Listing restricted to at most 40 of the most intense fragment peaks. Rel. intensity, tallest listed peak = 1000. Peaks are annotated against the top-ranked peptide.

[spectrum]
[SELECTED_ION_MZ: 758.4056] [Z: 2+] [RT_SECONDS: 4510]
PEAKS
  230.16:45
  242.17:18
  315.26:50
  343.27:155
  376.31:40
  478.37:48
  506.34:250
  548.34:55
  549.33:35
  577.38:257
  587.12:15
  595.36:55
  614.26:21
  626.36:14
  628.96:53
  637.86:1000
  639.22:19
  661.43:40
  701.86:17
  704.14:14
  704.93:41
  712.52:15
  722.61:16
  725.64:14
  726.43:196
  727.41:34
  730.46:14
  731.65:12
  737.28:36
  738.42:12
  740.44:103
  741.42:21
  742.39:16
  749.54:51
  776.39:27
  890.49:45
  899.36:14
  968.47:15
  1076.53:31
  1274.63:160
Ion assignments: 242.17 (b2); 376.31 (y1); 548.34 (y3); 626.36 (b5); 628.96 (y9-H2O^2+); 637.86 (y9^2+); 661.43 (y4); 740.44 (b6); 741.42 (b6 13C); 749.54 (p-H2O^2+); 776.39 (y5); 890.49 (y6); 968.47 (b8); 1076.53 (y7); 1274.63 (y9)
Best match: LQPTWNDLGDK[TMT6plex] (confidence 99%)
PTMs: a TMT 6/10/11-plex tag on K11; Molecular formula: C65[13C]4H107N16[15N]O21; Calculated mass: 1514.7932 Da; Error: +2.3 ppm; Intensity explained: 54%; Bond coverage: 7 of 10; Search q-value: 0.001; Source protein: Thioredoxin domain-containing protein 5 (TXNDC5, Q8NBS9); Protein positions: 95-105; Protein's organism: Homo sapiens; Measured neutral mass: 1514.797 Da

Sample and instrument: Source species: Homo sapiens. Protease for the digest: trypsin. Fragment spectra were generated by CID and measured on Orbitrap Fusion Lumos. The fragment scans are low resolution (about ±0.5 m/z).